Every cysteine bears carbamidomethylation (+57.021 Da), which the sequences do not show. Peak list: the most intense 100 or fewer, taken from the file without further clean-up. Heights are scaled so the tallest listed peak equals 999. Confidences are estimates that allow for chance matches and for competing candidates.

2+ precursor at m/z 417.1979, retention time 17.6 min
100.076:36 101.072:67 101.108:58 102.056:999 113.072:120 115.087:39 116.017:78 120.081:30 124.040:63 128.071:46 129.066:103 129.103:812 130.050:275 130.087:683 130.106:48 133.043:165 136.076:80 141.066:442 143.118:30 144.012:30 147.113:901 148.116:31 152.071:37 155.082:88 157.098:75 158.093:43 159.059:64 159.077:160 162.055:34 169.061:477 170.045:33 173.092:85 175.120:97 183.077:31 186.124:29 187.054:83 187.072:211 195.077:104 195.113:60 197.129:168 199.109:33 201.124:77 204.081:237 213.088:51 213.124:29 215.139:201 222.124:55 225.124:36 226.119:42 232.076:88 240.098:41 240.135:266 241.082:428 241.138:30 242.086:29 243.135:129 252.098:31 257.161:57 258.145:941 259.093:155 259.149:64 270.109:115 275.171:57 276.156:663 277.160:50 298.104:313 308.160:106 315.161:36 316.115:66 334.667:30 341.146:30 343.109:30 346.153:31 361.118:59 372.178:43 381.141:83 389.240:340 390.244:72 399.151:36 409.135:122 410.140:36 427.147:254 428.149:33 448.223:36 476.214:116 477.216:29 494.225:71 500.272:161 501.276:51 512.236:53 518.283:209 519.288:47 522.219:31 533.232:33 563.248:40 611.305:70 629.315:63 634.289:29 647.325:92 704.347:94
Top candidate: EGEEIEK
Confidence: near certain
Mods: none | Theoretical neutral mass: 832.3814 Da | Precursor mass error: -0.2 ppm | Bonds covered: 6 of 6 | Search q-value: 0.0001 | Neutral mass: 832.381 Da | Order not shown by the fragments: none
Marked peaks: Imm-K (101.108) | a(1)+ (102.056) | y(1)-H2O+ (129.103) | y(1)-NH3+ (130.087) | y(1)-H2O+ isotope (130.106) | y(1)+ (147.113) | y(1)+ isotope (148.116) | a(2)+ (159.077) | b(2)-H2O+ (169.061) | b(2)+ (187.072) | internal-EI-CO (215.139) | internal-EI-H2O (225.124) | internal-EE-H2O (241.082) | internal-EE-H2O isotope (242.086) | internal-EI (243.135) | y(2)-H2O+ (258.145) | internal-EE (259.093) | y(2)-H2O+ isotope (259.149) | y(2)+ (276.156) | y(2)+ isotope (277.160) | b(3)-H2O+ (298.104) | y(5)-H2O++ (315.161) | b(3)+ (316.115) | internal-EEI (372.178) | y(3)+ (389.240) | y(3)+ isotope (390.244) | b(4)-H2O+ (427.147) | b(4)-H2O+ isotope (428.149) | y(4)-H2O+ (500.272) | y(4)-H2O+ isotope (501.276) | y(4)+ (518.283) | y(4)+ isotope (519.288) | y(5)-H2O+ (629.315) | y(5)+ (647.325) | y(6)+ (704.347)

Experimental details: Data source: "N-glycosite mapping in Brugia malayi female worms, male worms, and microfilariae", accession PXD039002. The sample was prepared from Brugia malayi. Conditions of this sample: material: whole worms; time: adult male; treatment: PNGase F deglycosylation in 18O water; extract: total tryptic peptides (no enrichment). Proteolysis was carried out with trypsin. The mass spectrometer used for acquisition was Q Exactive.